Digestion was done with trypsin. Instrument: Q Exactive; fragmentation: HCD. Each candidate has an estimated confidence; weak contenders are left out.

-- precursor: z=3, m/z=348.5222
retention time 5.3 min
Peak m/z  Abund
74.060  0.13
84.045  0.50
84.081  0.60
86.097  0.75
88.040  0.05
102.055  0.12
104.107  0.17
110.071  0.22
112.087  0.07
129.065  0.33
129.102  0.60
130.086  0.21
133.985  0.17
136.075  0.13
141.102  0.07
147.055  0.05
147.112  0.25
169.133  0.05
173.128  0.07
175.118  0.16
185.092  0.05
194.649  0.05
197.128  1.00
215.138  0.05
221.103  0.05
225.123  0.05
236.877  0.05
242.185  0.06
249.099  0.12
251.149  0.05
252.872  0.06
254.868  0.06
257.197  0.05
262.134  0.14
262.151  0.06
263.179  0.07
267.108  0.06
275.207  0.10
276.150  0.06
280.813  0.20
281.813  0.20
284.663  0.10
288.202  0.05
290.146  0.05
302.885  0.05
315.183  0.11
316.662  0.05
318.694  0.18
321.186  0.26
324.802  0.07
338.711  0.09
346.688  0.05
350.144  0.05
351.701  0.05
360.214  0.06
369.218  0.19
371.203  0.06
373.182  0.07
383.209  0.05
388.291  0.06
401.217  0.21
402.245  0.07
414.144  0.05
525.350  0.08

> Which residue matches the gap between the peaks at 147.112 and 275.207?
That is a gap of 128.095, so it matches lysine (K) (residue mass 128.095).

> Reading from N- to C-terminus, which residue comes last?
Lysine, i.e. K.

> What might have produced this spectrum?
EIM[Oxidation]EHIKK
Estimated probability: 0.99
Other candidates: none

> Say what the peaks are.
74.060  y1++
84.045  immonium E-H2O
84.081  immonium K-NH3
86.097  immonium L/I
102.055  a1
110.071  immonium H
129.102  y1-H2O
130.086  y1-NH3
147.112  y1
194.649  y3++
215.138  a2
225.123  b2-H2O
257.197  y2-H2O
263.179  y4++
275.207  y2
318.694  y5-H2O++
369.218  y6-CH4SO++
388.291  y3
401.217  y6++
414.144  internal M[Oxidation]EH
525.350  y4

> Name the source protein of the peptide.
Small ribosomal subunit protein mS25 (Mrps25, Q9D125), residues 97 to 104.